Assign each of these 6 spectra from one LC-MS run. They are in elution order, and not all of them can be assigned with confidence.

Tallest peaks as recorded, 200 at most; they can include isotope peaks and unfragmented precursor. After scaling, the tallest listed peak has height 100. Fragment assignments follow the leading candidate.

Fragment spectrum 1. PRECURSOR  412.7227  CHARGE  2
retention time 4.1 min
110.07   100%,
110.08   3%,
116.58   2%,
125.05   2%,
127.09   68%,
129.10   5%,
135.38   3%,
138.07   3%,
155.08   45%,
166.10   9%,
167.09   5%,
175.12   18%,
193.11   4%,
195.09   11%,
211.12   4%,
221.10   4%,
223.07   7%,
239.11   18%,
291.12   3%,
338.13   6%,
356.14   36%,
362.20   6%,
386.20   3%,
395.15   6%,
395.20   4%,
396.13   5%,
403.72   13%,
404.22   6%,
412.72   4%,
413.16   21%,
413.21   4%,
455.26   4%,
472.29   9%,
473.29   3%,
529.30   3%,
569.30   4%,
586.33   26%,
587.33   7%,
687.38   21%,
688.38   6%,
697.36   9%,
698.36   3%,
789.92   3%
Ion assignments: 175.12 y1 | 472.29 y4 | 586.33 y5 | 687.38 y6 | 239.11 b2 | 455.26 y4-NH3 | 569.30 y5-NH3 | 221.10 b2-H2O | 211.12 a2 | 403.72 p-H2O++ | 412.72 p++ | 110.07 imm H | 404.22 p-H2O++ M+1 | 473.29 y4 M+1 | 587.33 y5 M+1 | 688.38 y6 M+1
Likeliest peptide: HTNPTVR
Confidence in the match: probable
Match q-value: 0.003

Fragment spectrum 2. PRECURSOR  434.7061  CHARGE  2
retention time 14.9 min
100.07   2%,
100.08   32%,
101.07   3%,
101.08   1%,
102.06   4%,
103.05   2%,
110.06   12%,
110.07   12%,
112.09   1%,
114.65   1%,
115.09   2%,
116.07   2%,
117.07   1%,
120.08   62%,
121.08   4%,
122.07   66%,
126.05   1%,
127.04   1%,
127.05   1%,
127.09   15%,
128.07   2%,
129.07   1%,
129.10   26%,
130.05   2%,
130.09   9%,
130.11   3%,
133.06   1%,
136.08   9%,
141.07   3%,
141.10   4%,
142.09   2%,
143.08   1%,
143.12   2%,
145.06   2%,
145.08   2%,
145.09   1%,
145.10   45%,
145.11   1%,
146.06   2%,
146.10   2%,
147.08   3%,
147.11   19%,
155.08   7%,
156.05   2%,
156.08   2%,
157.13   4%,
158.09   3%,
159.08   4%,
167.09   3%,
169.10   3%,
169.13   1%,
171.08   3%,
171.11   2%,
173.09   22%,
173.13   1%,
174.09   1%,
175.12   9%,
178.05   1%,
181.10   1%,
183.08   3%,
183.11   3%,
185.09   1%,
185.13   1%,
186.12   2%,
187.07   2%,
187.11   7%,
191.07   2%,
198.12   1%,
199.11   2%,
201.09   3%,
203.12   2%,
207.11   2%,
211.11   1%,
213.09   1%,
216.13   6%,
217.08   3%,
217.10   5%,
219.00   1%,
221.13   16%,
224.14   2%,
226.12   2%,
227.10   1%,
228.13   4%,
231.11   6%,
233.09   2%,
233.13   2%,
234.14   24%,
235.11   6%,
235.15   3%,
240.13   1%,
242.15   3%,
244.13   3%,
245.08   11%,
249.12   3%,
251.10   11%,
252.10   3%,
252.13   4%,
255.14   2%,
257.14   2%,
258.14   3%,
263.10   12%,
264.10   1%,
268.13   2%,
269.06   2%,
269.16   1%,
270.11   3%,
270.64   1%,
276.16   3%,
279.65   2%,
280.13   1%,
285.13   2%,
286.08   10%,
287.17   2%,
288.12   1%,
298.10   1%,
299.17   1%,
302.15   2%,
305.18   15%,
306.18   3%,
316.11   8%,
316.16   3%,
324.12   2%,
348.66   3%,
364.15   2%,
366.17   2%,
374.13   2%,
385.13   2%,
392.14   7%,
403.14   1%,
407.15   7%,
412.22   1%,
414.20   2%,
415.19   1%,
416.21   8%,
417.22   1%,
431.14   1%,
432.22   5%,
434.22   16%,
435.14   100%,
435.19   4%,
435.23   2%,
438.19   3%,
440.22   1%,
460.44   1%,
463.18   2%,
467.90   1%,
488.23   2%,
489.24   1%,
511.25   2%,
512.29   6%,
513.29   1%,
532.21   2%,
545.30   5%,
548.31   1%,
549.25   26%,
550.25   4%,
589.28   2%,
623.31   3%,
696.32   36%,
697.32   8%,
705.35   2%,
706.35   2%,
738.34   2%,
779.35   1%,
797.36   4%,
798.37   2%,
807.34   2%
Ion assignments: 147.11 y1 | 234.14 y2 | 305.18 y3 | 549.25 y5 | 696.32 y6 | 348.66 y6++ | 797.36 y7 | 173.09 b2 | 129.10 y1-H2O | 130.09 y1-NH3 | 216.13 y2-H2O | 287.17 y3-H2O | 416.21 y4-H2O | 779.35 y7-H2O | 155.08 b2-H2O | 302.15 b3-H2O | 145.10 a2 | 270.11 EAS-H2O internal | 288.12 EAS internal | 298.10 DEA-H2O internal | 316.11 DEA internal | 364.15 TFD internal | 374.13 FDE-H2O internal | 392.14 FDE internal | 403.14 DEAS internal | 463.18 FDEA internal | 102.06 imm E | 120.08 imm F | 121.08 imm F M+1 | 130.11 y1-H2O M+1 | 146.10 a2 M+1 | 174.09 b2 M+1 | 235.15 y2 M+1 | 306.18 y3 M+1 | 550.25 y5 M+1 | 697.32 y6 M+1 | 798.37 y7 M+1
Likeliest peptide: ATFDEASK
Confidence in the match: probable
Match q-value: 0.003

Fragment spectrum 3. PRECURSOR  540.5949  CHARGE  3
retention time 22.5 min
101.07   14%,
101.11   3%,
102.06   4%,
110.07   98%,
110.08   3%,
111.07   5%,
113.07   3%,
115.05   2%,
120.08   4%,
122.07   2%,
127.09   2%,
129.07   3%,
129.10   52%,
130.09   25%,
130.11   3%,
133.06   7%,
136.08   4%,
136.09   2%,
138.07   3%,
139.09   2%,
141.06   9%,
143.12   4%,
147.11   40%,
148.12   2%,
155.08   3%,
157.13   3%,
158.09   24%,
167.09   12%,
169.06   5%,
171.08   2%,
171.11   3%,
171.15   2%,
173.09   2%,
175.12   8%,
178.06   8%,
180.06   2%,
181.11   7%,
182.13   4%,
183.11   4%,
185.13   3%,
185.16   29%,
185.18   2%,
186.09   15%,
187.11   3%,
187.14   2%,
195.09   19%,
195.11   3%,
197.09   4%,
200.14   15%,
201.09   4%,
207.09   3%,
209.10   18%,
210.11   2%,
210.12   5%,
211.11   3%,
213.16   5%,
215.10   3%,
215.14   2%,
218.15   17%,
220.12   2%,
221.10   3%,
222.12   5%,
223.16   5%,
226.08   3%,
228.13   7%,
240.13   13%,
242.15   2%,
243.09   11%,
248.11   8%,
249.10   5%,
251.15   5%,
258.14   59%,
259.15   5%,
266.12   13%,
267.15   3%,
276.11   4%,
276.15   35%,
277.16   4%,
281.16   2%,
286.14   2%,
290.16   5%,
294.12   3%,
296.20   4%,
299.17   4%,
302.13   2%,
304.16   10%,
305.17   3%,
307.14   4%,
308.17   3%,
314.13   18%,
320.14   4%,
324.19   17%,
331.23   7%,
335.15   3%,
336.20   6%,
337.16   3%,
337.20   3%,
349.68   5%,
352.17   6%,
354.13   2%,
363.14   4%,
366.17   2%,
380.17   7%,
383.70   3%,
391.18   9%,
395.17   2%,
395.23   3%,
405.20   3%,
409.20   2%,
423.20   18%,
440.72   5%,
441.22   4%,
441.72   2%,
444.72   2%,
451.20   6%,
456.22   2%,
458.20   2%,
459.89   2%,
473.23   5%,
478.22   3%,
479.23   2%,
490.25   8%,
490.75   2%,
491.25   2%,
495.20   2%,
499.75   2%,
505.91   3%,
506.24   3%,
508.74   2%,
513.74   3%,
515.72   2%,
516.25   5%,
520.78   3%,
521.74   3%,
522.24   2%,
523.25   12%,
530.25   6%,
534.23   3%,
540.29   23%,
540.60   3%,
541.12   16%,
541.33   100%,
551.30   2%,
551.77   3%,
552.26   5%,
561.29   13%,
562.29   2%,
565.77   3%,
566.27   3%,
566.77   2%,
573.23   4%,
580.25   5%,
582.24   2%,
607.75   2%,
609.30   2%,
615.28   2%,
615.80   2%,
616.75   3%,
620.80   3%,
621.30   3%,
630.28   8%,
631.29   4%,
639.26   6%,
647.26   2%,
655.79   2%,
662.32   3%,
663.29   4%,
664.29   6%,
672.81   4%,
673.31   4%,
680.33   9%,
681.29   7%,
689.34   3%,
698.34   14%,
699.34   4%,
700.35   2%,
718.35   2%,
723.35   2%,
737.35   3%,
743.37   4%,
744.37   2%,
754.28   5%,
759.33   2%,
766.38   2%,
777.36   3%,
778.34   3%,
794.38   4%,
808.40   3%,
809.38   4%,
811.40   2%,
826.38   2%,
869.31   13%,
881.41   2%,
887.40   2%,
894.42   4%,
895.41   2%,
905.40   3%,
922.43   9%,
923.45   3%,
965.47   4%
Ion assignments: no assignments
Likeliest peptide: no peptide assigned

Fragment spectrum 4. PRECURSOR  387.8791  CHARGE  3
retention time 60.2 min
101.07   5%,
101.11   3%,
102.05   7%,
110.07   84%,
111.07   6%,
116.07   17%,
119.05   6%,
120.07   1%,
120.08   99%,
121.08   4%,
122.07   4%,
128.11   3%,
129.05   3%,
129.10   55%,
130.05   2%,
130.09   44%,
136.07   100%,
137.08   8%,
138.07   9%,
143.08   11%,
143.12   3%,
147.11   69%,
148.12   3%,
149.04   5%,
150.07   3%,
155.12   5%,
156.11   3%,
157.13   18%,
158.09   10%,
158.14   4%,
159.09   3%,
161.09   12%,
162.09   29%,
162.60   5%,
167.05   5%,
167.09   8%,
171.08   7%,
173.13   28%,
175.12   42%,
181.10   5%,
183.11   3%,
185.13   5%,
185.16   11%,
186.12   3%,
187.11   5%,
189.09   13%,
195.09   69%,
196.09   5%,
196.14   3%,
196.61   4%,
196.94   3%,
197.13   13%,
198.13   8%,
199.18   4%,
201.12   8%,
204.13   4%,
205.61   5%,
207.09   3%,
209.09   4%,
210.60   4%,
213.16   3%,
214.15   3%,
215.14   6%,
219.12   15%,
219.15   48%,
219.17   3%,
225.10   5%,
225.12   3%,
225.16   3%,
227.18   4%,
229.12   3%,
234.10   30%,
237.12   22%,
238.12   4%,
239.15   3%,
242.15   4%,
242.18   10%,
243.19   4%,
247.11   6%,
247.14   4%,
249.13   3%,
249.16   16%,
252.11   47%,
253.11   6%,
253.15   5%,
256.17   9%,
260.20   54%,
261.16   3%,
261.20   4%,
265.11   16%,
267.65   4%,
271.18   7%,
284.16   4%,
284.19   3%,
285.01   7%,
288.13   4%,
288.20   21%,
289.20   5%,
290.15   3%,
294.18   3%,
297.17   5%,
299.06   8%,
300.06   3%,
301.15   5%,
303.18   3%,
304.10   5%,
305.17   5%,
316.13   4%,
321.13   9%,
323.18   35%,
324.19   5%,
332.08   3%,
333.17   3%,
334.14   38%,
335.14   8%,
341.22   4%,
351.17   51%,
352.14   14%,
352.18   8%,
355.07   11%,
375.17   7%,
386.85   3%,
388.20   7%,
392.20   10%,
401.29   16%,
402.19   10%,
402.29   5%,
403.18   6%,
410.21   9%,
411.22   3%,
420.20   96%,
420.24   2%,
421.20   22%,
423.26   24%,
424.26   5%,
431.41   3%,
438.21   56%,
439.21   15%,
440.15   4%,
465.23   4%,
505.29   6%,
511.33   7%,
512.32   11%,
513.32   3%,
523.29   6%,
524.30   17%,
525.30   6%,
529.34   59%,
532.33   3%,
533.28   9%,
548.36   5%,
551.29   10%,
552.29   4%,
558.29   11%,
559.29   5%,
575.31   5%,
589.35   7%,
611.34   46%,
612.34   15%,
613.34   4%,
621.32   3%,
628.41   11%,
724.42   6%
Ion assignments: no assignments
Likeliest peptide: no peptide assigned

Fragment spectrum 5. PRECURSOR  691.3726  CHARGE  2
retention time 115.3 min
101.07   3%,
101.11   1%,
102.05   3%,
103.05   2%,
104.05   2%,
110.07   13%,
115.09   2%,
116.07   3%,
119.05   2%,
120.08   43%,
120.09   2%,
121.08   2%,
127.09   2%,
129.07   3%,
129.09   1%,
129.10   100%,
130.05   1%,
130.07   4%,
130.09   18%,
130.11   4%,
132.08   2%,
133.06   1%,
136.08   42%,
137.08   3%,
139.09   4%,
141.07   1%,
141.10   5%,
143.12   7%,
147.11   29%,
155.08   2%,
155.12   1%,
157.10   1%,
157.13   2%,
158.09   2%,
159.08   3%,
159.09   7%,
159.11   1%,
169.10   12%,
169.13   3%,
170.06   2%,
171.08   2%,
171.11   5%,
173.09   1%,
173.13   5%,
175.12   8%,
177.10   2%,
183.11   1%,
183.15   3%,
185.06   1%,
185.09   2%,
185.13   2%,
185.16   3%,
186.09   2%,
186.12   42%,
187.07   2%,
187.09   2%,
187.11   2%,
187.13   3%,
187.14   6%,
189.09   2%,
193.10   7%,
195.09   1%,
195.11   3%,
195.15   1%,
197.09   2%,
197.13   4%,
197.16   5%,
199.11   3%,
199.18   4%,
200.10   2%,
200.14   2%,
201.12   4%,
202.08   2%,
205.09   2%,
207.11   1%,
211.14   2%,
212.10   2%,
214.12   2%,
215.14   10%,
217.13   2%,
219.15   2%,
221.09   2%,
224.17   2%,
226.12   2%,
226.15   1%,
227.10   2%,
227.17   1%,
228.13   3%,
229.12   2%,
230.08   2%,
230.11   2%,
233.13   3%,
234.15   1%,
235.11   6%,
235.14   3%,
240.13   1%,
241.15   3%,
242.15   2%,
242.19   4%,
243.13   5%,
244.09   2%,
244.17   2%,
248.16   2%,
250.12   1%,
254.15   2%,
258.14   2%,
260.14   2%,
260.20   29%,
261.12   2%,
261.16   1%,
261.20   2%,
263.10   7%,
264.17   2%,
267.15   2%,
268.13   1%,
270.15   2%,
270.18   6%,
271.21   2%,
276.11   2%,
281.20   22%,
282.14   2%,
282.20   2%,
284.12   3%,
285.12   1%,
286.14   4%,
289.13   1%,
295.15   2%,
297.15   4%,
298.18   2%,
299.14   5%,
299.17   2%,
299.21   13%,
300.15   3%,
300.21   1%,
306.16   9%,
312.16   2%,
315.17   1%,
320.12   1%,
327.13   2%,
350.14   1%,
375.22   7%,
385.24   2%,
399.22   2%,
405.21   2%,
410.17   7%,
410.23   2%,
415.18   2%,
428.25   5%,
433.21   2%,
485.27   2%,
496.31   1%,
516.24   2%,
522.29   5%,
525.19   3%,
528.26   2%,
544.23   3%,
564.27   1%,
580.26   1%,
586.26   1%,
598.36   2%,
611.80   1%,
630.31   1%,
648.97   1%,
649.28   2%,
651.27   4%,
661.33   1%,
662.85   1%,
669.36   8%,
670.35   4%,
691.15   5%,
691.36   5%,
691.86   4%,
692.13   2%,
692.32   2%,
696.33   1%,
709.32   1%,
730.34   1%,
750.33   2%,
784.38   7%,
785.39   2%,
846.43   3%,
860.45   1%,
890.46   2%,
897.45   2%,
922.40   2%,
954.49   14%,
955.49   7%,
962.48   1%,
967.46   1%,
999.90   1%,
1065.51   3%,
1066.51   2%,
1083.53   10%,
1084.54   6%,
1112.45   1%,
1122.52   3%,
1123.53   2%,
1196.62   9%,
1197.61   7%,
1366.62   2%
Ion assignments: no assignments
Likeliest peptide: unidentified

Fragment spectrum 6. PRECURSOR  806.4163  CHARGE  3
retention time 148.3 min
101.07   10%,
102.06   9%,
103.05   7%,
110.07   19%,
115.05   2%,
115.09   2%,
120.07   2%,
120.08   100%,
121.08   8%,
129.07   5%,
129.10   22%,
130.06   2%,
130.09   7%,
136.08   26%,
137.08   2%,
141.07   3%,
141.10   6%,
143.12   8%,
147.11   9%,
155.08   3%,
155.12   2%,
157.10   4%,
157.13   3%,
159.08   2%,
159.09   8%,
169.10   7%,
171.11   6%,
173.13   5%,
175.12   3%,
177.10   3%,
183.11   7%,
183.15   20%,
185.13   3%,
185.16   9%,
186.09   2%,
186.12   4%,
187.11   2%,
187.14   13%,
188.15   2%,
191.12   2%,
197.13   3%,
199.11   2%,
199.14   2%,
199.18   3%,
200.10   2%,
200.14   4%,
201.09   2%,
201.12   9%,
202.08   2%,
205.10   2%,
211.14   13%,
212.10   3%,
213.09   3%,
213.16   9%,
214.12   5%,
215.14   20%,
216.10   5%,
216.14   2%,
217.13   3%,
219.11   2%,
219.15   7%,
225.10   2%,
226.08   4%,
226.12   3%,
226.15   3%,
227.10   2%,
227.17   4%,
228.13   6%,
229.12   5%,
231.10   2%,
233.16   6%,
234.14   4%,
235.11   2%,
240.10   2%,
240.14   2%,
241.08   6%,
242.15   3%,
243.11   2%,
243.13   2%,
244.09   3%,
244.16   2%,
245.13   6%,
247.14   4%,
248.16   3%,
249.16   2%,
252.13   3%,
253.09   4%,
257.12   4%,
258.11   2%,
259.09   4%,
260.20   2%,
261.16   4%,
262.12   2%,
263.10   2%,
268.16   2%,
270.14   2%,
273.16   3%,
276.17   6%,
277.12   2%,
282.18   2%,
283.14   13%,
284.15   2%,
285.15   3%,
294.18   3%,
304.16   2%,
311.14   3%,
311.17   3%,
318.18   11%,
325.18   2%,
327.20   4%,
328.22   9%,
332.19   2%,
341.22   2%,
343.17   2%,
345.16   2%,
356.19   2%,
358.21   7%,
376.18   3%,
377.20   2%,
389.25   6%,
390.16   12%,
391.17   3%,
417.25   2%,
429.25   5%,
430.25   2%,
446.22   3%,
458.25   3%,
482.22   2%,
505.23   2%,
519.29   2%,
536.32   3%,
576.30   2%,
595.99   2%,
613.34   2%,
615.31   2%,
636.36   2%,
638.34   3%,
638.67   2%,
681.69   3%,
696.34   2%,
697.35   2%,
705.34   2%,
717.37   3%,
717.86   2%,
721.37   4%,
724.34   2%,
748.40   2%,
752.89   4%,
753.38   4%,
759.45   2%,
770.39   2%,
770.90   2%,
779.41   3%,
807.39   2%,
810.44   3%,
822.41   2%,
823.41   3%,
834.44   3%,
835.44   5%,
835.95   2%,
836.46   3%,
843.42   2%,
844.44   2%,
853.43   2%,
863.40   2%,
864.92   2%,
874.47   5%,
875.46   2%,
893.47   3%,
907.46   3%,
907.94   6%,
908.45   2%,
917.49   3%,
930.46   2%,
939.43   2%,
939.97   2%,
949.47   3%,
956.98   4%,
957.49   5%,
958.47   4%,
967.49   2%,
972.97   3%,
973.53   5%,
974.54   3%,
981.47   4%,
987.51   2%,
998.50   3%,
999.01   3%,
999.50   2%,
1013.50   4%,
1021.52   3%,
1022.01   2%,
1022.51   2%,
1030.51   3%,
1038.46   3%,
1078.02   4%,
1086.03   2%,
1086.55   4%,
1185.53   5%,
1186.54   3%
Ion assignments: no assignments
Likeliest peptide: unassigned

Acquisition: Proteins were proteolysed with trypsin. Tandem mass spectra were obtained on Q Exactive by means of HCD fragmentation.